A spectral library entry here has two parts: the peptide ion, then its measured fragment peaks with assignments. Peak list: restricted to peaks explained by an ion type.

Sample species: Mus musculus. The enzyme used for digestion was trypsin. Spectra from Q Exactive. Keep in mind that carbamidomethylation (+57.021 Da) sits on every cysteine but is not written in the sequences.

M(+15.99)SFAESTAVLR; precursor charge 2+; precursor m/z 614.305
171.076	8	b2-CH4SO
175.119	26	y1
207.080	8	a2
235.075	32	b2
288.203	10	y2
318.144	10	b3-CH4SO
382.143	14	b3
559.354	8	y5
646.389	39	y6
775.433	54	y7
846.470	100	y8
993.539	66	y9
1080.568	9	y10
Reliability: 0.99

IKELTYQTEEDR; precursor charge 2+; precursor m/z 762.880
175.120	21	y1
242.188	26	b2
290.147	6	y2
371.231	29	b3
649.282	20	y5
706.343	32	y11++
777.342	27	y6
940.405	46	y7
1041.450	79	y8
1154.541	59	y9
1265.575	11	y10-H2O
1283.582	100	y10
Reliability: 0.99